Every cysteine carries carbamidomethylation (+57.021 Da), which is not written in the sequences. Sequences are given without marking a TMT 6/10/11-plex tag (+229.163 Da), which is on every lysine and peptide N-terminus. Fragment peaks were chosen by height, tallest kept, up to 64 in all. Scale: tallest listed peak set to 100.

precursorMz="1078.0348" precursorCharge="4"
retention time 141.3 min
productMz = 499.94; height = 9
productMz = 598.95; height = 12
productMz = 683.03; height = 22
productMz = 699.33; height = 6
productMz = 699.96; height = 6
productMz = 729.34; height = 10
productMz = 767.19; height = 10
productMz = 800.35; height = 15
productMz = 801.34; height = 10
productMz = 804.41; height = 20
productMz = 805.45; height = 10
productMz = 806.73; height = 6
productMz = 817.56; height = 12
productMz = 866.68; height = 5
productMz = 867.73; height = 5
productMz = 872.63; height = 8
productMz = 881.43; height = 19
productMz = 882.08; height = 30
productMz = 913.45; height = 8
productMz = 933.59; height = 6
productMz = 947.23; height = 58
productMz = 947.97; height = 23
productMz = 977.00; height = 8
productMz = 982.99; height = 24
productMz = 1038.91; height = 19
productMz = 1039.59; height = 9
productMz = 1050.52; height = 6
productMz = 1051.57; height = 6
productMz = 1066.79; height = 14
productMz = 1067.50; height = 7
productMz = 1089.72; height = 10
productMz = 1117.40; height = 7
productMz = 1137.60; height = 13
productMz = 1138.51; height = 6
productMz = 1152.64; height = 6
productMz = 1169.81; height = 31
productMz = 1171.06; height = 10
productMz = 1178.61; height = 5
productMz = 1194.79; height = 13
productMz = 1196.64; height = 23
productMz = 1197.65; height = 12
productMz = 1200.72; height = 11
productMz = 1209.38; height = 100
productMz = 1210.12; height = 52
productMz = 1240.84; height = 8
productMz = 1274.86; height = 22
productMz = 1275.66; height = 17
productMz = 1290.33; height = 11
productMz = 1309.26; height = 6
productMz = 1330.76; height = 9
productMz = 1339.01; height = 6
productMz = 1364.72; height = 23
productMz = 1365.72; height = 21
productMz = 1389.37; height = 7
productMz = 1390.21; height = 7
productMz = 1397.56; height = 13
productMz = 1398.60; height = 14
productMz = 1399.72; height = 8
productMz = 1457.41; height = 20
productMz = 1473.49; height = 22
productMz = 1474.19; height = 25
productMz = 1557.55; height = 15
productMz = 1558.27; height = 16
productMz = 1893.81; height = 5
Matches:
  RPSYAPPPTPAPATQMPSTPGFVGYNPYSHLAYNNYR - 99%
Chemical formula: C195[13C]4H287N50[15N]O55S; Monoisotopic mass: 4308.1054 Da; Error: +1.1 ppm; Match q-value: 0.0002; Source protein: SWI/SNF-related matrix-associated actin-dependent regulator of chromatin subfamily E member 1 (SMARCE1, Q969G3); Taxon: Homo sapiens
Identified fragments:
mz,ion
729.34,y5
800.35,y6 +A
913.45,y7 +L
1050.52,y8 +H
1137.60,y9 +S
1397.56,y11 +PY
699.33,y11²⁺
1209.38,y21²⁺
1274.86,y22²⁺ +M
1339.01,y23²⁺ +Q
1389.37,y24²⁺ +T
1473.49,y26²⁺ +PA
1557.55,y28²⁺ +PA
804.41,b5
499.94,b7²⁺ +PP
1196.64,b9 +PT
598.95,b9²⁺
1364.72,b11 +PA
683.03,b11²⁺
767.19,b13²⁺ +PA
817.56,b14²⁺ +T
881.43,b15²⁺ +Q
947.23,b16²⁺ +M
1089.72,b19²⁺ +PST
1178.61,b9-H2O
1067.50,a8
1038.91,b18²⁺ or y28³⁺
805.45,b5+i
1138.51,y9+i
1197.65,b9+i
1365.72,b11+i
1398.60,y11+i

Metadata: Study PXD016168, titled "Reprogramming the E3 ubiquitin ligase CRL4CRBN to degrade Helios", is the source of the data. The sample is from Homo sapiens. Proteins were proteolysed with trypsin. Instrument used: Orbitrap Fusion Lumos. Fragmentation used: CID. The fragment scans are low resolution (about ±0.5 m/z).